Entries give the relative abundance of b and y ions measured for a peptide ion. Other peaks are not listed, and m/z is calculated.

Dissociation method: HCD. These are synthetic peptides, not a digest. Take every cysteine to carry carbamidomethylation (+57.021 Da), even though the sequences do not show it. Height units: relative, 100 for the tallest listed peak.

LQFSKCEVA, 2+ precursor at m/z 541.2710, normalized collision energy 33
(189.12 15) "y2"; (242.15 100) "b2"; (389.22 5) "b3"; (478.20 7) "y4"; (484.73 2) "y8^2"
(606.29 21) "y5"; (693.32 19) "y6"; (840.39 27) "y7"; (893.42 23) "b7"; (968.45 3) "y8"

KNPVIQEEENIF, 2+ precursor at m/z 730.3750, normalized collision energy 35
(166.09 100) "y1"; (243.15 41) "b2"; (279.17 31) "y2"; (340.20 7) "b3"; (340.71 9) "b6^2"
(405.23 11) "b7^2"; (439.27 57) "b4"; (469.75 7) "b8^2"; (534.27 6) "b9^2"; (552.35 73) "b5"
(591.29 7) "b10^2"; (647.84 11) "b11^2"; (680.41 33) "b6"; (809.45 34) "b7"; (938.49 26) "b8"
(1067.54 36) "b9"; (1181.58 66) "b10"

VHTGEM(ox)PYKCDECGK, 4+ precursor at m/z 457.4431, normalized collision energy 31
(147.11 10) "y1"; (204.13 12) "y2"; (237.13 37) "b2"; (262.63 8) "b5^2"; (336.14 11) "b6^2"
(338.18 8) "b3"; (364.16 19) "y3"; (384.64 1) "y6^2"; (386.16 10) "y9^3"; (395.20 8) "b4"
(448.68 16) "y7^2"; (493.21 13) "y4"; (524.25 75) "b5"; (530.22 19) "y8^2"; (578.74 100) "y9^2"
(652.26 2) "y10^2"; (667.78 2) "b11^2"; (671.28 3) "b6"; (768.27 29) "y6"; (896.36 23) "y7"
(1059.42 11) "y8"

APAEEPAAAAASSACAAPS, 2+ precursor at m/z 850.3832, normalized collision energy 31
(106.05 1) "y1"; (169.10 4) "b2"; (203.10 100) "y2"; (240.13 2) "b3"; (274.14 8) "y3"
(345.18 1) "y4"; (369.18 3) "b4"; (498.22 8) "b5"; (595.27 3) "b6"; (666.31 6) "b7"
(737.35 10) "b8"; (808.38 13) "b9"; (879.42 13) "b10"; (950.46 9) "b11"; (1037.49 4) "b12"
(1124.52 2) "b13"; (1195.56 3) "b14"; (1355.59 1) "b15"; (1426.63 2) "b16"; (1497.66 3) "b17"

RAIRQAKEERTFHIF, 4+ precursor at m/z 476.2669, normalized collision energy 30
(166.09 7) "y1"; (249.17 1) "b4^2"; (279.17 4) "y2"; (313.20 1) "b5^2"; (348.72 1) "b6^2"
(410.73 1) "y6^2"; (412.76 1) "b7^2"; (413.57 1) "b10^3"; (416.23 1) "y3"; (447.26 1) "b11^3"
(475.25 2) "y7^2"; (477.29 6) "b8^2"; (496.28 4) "b12^3"; (521.28 1) "y12^3"; (541.97 100) "b13^3"
(579.66 7) "b14^3"; (743.92 1) "b12^2"; (812.44 1) "b13^2"

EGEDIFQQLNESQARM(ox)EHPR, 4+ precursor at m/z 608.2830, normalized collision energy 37
(175.12 19) "y1"; (187.07 17) "b2"; (272.17 32) "y2"; (316.11 10) "b3"; (409.23 34) "y3"
(431.14 28) "b4"; (456.73 8) "y7^2"; (538.27 8) "y4"; (544.22 25) "b5"; (564.27 40) "y9^2"
(628.79 25) "y10^2"; (667.33 6) "y16^3"; (685.82 100) "y11^2"; (691.29 25) "b6"; (742.36 61) "y12^2"
(806.39 39) "y13^2"; (870.42 15) "y14^2"; (912.45 8) "y7"; (943.95 7) "y15^2"

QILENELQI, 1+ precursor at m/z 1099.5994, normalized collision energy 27
(242.15 45) "b2"; (260.16 34) "y2"; (484.28 28) "b4"; (598.32 47) "b5"; (727.36 100) "b6"
(840.45 60) "b7"

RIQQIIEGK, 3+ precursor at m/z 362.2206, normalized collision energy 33
(147.11 44) "y1"; (199.63 5) "b3^2"; (204.13 100) "y2"; (223.63 2) "y4^2"; (263.66 1) "b4^2"
(270.19 59) "b2"; (333.18 48) "y3"; (398.25 86) "b3"; (446.26 57) "y4"; (526.31 79) "b4"
(559.34 9) "y5"; (639.39 7) "b5"; (687.40 2) "y6"

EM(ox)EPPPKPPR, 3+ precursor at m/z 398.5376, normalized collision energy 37
(175.12 65) "y1"; (272.17 24) "y2"; (277.09 14) "b2"; (297.69 17) "y5^2"; (346.22 44) "y6^2"
(369.22 100) "y3"; (497.32 15) "y4"; (503.18 16) "b4"; (594.37 49) "y5"; (691.42 25) "y6"

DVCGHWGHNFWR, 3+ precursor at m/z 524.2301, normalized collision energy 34
(175.12 100) "y1"; (215.10 14) "b2"; (361.20 9) "y2"; (380.19 9) "y5^2"; (408.70 3) "y6^2"
(501.74 9) "y7^2"; (508.27 15) "y3"; (570.27 21) "y8^2"; (598.78 20) "y9^2"; (622.31 20) "y4"
(678.79 52) "y10^2"; (759.37 8) "y5"; (816.39 27) "y6"; (1002.47 18) "y7"